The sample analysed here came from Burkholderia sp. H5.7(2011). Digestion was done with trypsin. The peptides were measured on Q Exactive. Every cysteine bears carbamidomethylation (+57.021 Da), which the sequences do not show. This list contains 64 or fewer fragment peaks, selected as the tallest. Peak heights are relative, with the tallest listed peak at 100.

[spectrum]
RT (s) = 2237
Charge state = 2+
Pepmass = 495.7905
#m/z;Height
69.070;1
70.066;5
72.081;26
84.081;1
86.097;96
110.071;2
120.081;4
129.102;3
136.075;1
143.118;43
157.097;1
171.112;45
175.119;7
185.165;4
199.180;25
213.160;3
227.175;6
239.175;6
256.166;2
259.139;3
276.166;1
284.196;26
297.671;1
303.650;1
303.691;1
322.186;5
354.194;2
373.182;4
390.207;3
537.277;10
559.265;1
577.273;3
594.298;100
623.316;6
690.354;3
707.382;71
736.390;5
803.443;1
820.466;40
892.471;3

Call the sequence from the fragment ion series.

Since the precursor at m/z 495.7905 has charge 2+, its neutral mass is 989.566 Da.

The y ions, taken from the C-terminus, build up from water plus a proton (19.018):
y1 175.119: +156.101 = R
y2 276.166: +101.047 = T
y3 390.207: +114.041 = N
y4 537.277: +147.070 = F
y5 594.298: +57.021 = G
y6 707.382: +113.084 = L/I
y7 820.466: +113.084 = L/I
Remaining mass between the last y ion and MH+: 170.11 = a gap, perhaps A + V, or G + L/I

b series, N-terminal residue first, counted from a proton (1.007):
b2 171.112: +170.105 = a gap, perhaps A + V, or G + L/I
b3 284.196: +113.084 = L/I

From these steps alone: (170.105 Da)LLGFNTR. L stands for leucine or isoleucine, which have the same mass.

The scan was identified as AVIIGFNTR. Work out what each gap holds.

170.105 Da is AV, whose residues add up to 170.106.
Calculated mass 989.566 Da; observed 989.566 Da.

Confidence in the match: firm
Fragment annotation: y5 594.298 | L/I immonium 86.097 | y6 707.382 | b2 171.112 | a2 143.118 | y7 820.466 | V immonium 72.081 | b3 284.196 | int II-CO 199.180 | y4 537.277 | y1 175.119 | int II 227.175 | int VI-CO 185.165 | F immonium 120.081 | y3-NH3 373.182 | y3 390.207 | y5-NH3 577.273 | int VI 213.160 | y2-NH3 259.139 | y6-NH3 690.354 | y6(2+) 354.194 | y7-NH3 803.443 | y2 276.166